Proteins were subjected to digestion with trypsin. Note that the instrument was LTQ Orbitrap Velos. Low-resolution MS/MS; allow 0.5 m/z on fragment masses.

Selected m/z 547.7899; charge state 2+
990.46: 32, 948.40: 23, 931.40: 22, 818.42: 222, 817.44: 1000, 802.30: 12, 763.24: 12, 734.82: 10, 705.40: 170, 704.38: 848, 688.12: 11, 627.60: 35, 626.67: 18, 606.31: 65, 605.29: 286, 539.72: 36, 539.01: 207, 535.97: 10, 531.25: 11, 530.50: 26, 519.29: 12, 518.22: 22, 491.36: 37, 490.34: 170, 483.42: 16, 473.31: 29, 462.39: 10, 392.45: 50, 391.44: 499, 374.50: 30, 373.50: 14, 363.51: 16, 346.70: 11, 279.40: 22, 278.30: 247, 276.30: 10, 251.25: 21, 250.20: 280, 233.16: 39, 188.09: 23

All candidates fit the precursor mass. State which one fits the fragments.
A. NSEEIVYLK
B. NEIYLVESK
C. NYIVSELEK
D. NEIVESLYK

C, i.e. NYIVSELEK. A count of matched b and y ions gives 2 for A, 4 for B, 9 for C and 2 for D.

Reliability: almost certain
Labelled peaks: 817.44 y7 | 704.38 y6 | 391.44 b3 | 605.29 y5 | 250.20 a2 | 278.30 b2 | 818.42 y7 M+1 | 539.01 p-H2O^2 | 705.40 y6 M+1 | 490.34 b4 | 606.31 y5 M+1 | 392.45 b3 M+1 | 491.36 b4 M+1 | 473.31 b4-NH3 | 948.40 b8 | 931.40 b8-NH3 | 518.22 y4